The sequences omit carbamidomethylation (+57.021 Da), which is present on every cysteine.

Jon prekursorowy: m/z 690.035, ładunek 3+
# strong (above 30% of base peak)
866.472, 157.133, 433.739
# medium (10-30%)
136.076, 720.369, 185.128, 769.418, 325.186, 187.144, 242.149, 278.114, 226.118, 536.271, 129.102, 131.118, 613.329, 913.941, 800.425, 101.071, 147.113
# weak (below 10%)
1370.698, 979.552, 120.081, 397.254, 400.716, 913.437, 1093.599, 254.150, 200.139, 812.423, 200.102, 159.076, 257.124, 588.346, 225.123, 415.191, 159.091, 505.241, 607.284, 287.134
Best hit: AISAQQVNYNLPGVSEHLK (near certain, 99%)
Mods: none
Elemental formula: C91H146N26O29
Species: Mycobacterium tuberculosis
Peptide ends: one end was not made by the enzyme
Order taken from the database: A1-I2, S3-V7, G13-V14, S15-E16, H17-L18
Ions assigned:
ion	m/z
y1+	147.113
y3+	397.254
y5+	613.329
y7+	769.418
y8+	866.472
y8++	433.739
y9+	979.552
y10+	1093.599
y12+	1370.698
b2+	185.128
b8+	812.423
y1-H2O+	129.102
b3-H2O+	254.150
b4-H2O+	325.186
a2+	157.133
internal SA	159.076
internal AQ	200.102
internal QQ	257.124
internal NY	278.114
internal SAQ	287.134
internal SAQQ	415.191
internal QVNY	505.241
internal PGVSEH	607.284
Q immonium	101.071
Y immonium	136.076

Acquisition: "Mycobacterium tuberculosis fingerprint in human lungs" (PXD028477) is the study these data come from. The study covers Homo sapiens and Mycobacterium tuberculosis H37Rv. Recorded for this sample: material: exhaled breath condensate; extract: total protein, trypsin digest. Digested with trypsin. The instrument in this experiment was Q Exactive HF-X.